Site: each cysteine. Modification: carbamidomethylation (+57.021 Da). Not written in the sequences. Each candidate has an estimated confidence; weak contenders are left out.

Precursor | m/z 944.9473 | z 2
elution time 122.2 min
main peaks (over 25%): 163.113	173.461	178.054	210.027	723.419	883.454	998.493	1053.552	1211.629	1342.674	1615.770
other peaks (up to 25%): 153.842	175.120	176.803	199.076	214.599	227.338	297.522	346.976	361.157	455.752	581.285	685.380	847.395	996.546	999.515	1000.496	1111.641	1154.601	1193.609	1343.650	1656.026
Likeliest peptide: ICSWMGTGLCPGPLSPR [high]
Modifications: only the fixed ones | Chemical formula: C81H129N23O23S3 | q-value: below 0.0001
Explained peaks: y1 = 175.120 | b3 = 361.157 | y7 = 723.419 | y8 = 883.454 | y9 = 996.546 | y10 = 1053.552 | y11 = 1154.601 | y12-H2O = 1193.609 | y12 = 1211.629 | y13 = 1342.674 | y15 = 1615.770

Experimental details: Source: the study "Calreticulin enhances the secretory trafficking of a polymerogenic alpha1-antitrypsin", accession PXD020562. The analysed material came from Homo sapiens. Recorded for this sample: strain: Huh7.5; material: hepatoma cells; treatment: transfected with eYFP-ATZ; extract: GFP-Trap pull-down of eYFP-ATZ. Proteins were cut into peptides with trypsin. Fragmentation | HCD.